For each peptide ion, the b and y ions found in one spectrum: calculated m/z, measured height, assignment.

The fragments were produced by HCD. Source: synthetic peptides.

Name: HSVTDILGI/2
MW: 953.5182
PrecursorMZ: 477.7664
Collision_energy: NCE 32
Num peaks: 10
132.102 44 y_1
189.123 78 y_2
225.098 19 b_2
302.207 5 y_3
324.167 13 b_3
425.214 5 b_4
540.241 100 b_5
653.325 96 b_6
766.409 12 b_7
823.431 9 b_8

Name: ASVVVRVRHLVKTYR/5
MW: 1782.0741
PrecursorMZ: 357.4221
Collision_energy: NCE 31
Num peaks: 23
159.076 4 b_2
175.119 19 y_1
220.119 2 y_3(2+)
284.166 3 y_4(2+)
333.700 1 y_5(2+)
338.182 20 y_2
358.217 1 y_8(3+)
390.242 1 y_6(2+)
439.230 41 y_3
443.274 2 y_10(3+)
456.282 1 b_5
458.772 5 y_7(2+)
476.297 12 y_11(3+)
502.809 1 b_9(2+)
509.319 100 y_12(3+)
536.822 1 y_8(2+)
536.995 4 b_14(3+)
542.342 25 y_13(3+)
567.325 25 y_4
586.357 4 y_9(2+)
666.393 6 y_5
779.477 3 y_6
916.536 2 y_7

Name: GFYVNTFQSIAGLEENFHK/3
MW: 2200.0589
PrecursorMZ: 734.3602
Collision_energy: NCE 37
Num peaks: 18
147.113 30 y_1
205.097 10 b_2
284.172 79 y_2
431.240 21 y_3
487.241 7 y_8(2+)
522.759 14 y_9(2+)
545.283 29 y_4
674.326 32 y_5
682.320 10 b_6
803.368 49 y_6
829.388 9 b_7
916.452 22 y_7
973.474 93 y_8
1044.511 100 y_9
1157.595 17 y_10
1228.600 7 b_11
1244.627 35 y_11
1519.754 6 y_13

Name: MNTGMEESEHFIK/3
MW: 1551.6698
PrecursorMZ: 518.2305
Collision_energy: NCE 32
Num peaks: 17
147.113 71 y_1
246.091 48 b_2
260.197 40 y_2
407.265 40 y_3
445.224 6 y_7(2+)
509.746 22 y_8(2+)
544.324 49 y_4
575.266 43 y_9(2+)
603.777 58 y_10(2+)
654.300 47 y_11(2+)
673.367 21 y_5
711.322 10 y_12(2+)
760.399 70 y_6
889.441 79 y_7
1018.484 100 y_8
1149.525 10 y_9
1206.546 39 y_10

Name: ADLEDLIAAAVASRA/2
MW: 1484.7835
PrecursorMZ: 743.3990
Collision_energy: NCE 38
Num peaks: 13
187.071 22 b_2
300.155 33 b_3
333.188 9 y_3
503.294 24 y_5
544.225 17 b_5
574.331 34 y_6
645.368 31 y_7
657.309 17 b_6
716.405 100 y_8
829.489 76 y_9
942.573 15 y_10
1057.600 28 y_11
1186.643 14 y_12

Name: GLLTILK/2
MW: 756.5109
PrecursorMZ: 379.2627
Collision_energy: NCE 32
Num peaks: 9
147.113 48 y_1
171.113 43 b_2
260.197 100 y_2
284.197 5 b_3
294.210 1 y_5(2+)
373.281 32 y_3
385.245 2 b_4
474.329 72 y_4
587.413 98 y_5

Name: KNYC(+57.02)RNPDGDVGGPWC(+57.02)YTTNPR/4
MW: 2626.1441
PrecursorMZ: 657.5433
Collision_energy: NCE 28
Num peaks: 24
136.074 28 imm Y
175.119 10 y_1
272.172 13 y_2
376.190 2 y_6(2+)
386.215 8 y_3
456.206 8 y_7(2+)
487.262 27 y_4
510.897 3 b_14(3+)
524.735 2 b_8(2+)
572.923 5 b_15(3+)
588.310 53 y_5
597.772 3 y_9(2+)
610.759 11 b_10(2+)
626.282 3 y_10(2+)
660.294 6 b_11(2+)
688.804 11 b_12(2+)
717.315 100 b_13(2+)
751.373 61 y_6
765.841 11 b_14(2+)
836.383 3 b_6
858.881 28 b_15(2+)
911.404 24 y_7
938.896 8 b_16(2+)
1097.483 3 y_8

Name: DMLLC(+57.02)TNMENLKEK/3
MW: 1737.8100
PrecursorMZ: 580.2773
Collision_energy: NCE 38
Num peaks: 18
147.113 22 y_1
247.075 100 b_2
276.155 19 y_2
360.159 24 b_3
404.250 29 y_3
446.234 2 y_7(2+)
473.243 2 b_4
503.255 2 y_8(2+)
517.334 14 y_4
553.779 4 y_9(2+)
631.377 23 y_5
633.794 19 y_10(2+)
690.336 5 y_11(2+)
760.420 26 y_6
891.460 25 y_7
1005.503 28 y_8
1106.551 31 y_9
1266.582 15 y_10

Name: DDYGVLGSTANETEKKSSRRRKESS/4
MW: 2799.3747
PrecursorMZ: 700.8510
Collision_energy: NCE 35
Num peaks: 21
106.050 10 y_1
231.061 24 b_2
394.124 13 b_3
451.146 41 b_4
550.214 14 b_5
607.989 6 y_15(3+)
631.668 5 y_16(3+)
674.892 6 y_11(2+)
694.361 32 y_18(3+)
713.368 100 y_19(3+)
732.361 12 b_20(3+)
751.063 96 y_20(3+)
784.086 6 y_21(3+)
789.937 12 y_13(2+)
803.093 18 y_22(3+)
911.480 25 y_15(2+)
946.998 15 y_16(2+)
997.522 7 y_17(2+)
1041.038 11 y_18(2+)
1069.549 27 y_19(2+)
1126.091 8 y_20(2+)

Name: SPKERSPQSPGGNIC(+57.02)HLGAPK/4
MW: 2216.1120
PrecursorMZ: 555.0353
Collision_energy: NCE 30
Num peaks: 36
147.113 23 y_1
157.097 22 b_3(2+)
185.092 21 b_2
244.166 69 y_2
311.687 17 y_6(2+)
313.187 6 b_3
315.203 5 y_3
372.224 31 y_4
391.703 15 y_7(2+)
407.545 17 y_12(3+)
448.245 9 y_8(2+)
455.741 25 b_8(2+)
485.308 26 y_5
499.257 32 b_9(2+)
505.266 13 y_9(2+)
533.777 32 y_10(2+)
547.783 13 b_10(2+)
562.287 12 y_11(2+)
576.294 12 b_11(2+)
578.278 31 b_16(3+)
604.805 16 b_12(2+)
610.814 51 y_12(2+)
615.972 13 b_17(3+)
622.367 35 y_6
634.979 49 b_18(3+)
635.651 54 y_18(3+)
654.330 22 y_13(2+)
658.659 86 b_19(3+)
661.826 100 b_13(2+)
678.350 43 y_19(3+)
718.359 39 y_14(2+)
718.368 39 b_14(2+)
782.398 34 y_7
782.416 34 b_7
798.383 23 b_15(2+)
997.506 7 b_9

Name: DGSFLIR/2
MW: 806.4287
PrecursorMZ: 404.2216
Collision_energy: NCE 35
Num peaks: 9
173.056 32 b_2
175.119 51 y_1
260.088 9 b_3
274.681 3 y_4(2+)
288.203 48 y_2
401.287 100 y_3
548.355 63 y_4
635.388 33 y_5
692.409 9 y_6

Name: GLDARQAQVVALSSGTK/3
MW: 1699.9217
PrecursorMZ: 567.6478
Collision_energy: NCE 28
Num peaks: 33
147.113 3 y_1
171.113 16 b_2
248.160 2 y_2
286.140 6 b_3
296.669 1 y_6(2+)
305.182 4 y_3
321.172 1 b_6(2+)
332.187 1 y_7(2+)
356.690 5 b_7(2+)
381.721 6 y_8(2+)
392.214 9 y_4
420.720 30 b_8(2+)
431.256 1 y_9(2+)
470.254 36 b_9(2+)
479.246 26 y_5
513.278 3 b_5
519.788 6 b_10(2+)
555.307 6 b_11(2+)
592.330 41 y_6
641.337 4 b_6
655.365 1 b_13(2+)
663.367 100 y_7
672.883 4 y_13(2+)
708.402 12 y_14(2+)
712.374 12 b_7
762.436 66 y_8
765.915 60 y_15(2+)
840.432 42 b_8
861.504 25 y_9
939.501 37 b_9
989.563 3 y_10
1038.569 3 b_10
1109.606 2 b_11

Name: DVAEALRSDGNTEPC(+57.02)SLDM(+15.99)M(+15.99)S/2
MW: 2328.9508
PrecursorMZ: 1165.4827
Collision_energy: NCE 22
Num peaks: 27
253.085 3 y_2
400.121 7 y_3
486.219 1 b_5
515.148 15 y_4
599.304 2 b_6
628.232 3 y_5
715.264 7 y_6
755.405 7 b_7
842.437 3 b_8
957.464 9 b_9
958.395 2 y_17(2+)
972.347 100 y_8
1014.485 3 b_10
1022.916 3 y_18(2+)
1039.444 4 b_19(2+)
1058.435 5 y_19(2+)
1101.390 7 y_9
1112.961 9 b_20(2+)
1128.528 7 b_11
1202.437 5 y_10
1229.576 10 b_12
1316.480 1 y_11
1358.618 67 b_13
1373.502 3 y_12
1575.561 1 y_14
1615.702 1 b_15
1815.818 2 b_17